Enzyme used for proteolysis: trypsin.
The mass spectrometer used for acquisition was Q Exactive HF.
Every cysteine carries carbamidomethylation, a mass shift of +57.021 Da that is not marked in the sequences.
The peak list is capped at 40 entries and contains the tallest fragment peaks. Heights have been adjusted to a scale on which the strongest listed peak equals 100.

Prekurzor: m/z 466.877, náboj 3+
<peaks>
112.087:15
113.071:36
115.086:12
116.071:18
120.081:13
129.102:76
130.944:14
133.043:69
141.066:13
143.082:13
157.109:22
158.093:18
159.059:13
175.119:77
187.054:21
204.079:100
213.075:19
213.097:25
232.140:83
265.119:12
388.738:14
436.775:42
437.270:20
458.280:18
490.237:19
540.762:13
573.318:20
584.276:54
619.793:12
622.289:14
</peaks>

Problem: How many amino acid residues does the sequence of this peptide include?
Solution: Number of residues: 12.

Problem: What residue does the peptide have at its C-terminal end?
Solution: The residue is arginine (R).

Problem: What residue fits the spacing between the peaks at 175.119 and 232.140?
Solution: The observed gap, 57.021, agrees with the residue mass of glycine (G), 57.021.

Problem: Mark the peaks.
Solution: 175.119 y1, 232.140 y2, 622.289 y5, 490.237 y8^2+, 540.762 y9^2+, 584.276 y10^2+, 619.793 y11^2+, 157.109 y1-18, 158.093 y1-17, 133.043 a1, 204.079 a2, 112.087 imm(R-17), 120.081 imm(F)

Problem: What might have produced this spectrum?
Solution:
* CASTSNRNFEGR, confident

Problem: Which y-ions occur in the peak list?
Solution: y1, y2, y5, y8, y9, y10 and y11.

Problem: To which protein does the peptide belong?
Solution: 3-isopropylmalate dehydratase large subunit (leuC, A0A1I7NT87, Hyphomicrobium facile), residues 425 to 436; it is shared, with other genes numbering 1.